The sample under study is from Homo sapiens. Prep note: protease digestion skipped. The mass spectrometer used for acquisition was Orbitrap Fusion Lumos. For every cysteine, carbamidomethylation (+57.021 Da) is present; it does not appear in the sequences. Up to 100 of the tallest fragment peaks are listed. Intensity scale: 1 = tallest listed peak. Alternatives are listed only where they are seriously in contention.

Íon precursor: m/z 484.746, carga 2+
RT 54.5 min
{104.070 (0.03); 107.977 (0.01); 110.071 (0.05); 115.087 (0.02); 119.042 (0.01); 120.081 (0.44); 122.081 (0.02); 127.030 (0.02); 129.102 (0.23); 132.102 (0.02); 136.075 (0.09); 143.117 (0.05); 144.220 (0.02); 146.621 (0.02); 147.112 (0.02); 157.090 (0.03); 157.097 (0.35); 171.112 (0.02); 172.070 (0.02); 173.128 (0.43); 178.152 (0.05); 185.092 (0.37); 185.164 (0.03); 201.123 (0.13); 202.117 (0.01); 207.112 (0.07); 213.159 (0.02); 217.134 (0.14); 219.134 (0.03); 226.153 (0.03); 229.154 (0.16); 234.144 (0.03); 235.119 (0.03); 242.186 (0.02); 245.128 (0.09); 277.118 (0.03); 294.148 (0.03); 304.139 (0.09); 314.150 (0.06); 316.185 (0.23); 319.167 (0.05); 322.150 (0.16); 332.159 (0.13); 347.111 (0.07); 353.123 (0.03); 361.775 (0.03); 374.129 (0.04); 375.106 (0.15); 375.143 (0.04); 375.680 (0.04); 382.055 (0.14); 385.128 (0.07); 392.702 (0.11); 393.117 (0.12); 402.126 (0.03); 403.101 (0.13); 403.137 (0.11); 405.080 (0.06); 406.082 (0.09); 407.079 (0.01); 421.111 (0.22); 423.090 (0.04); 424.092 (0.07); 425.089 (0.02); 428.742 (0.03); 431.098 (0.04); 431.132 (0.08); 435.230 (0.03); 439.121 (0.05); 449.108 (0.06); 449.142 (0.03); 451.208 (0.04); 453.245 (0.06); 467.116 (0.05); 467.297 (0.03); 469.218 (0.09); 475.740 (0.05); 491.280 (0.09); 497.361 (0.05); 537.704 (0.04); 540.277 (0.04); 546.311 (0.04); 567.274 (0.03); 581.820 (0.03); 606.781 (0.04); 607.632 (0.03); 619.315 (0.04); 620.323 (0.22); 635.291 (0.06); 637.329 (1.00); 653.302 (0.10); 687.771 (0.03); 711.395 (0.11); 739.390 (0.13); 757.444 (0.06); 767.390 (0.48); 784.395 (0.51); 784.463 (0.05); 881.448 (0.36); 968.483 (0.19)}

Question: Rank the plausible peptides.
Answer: SPFPSHPSL
Conf.: 0.99

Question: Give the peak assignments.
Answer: 110.071 (imm H), 120.081 (imm F), 132.102 (y1), 157.097 (a2), 185.092 (b2), 201.123 (y2-H2O), 217.134 (internal PF-CO), 219.134 (y2), 235.119 (internal HP), 245.128 (internal PF), 304.139 (internal PSH-H2O), 314.150 (b3-H2O), 316.185 (y3), 319.167 (y6^2), 322.150 (internal PSH), 332.159 (b3), 375.680 (b7^2), 392.702 (y7^2), 435.230 (y4-H2O), 453.245 (y4), 469.218 (internal FPSH), 475.740 (parent-H2O^2), 540.277 (y5), 619.315 (y6-H2O), 635.291 (b6-H2O), 637.329 (y6), 653.302 (b6), 784.395 (y7), 881.448 (y8), 968.483 (parent)

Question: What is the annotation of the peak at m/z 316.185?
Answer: The annotation at m/z 316.185 is y3, which stands for the last 3 residues (PSL), charge 1+.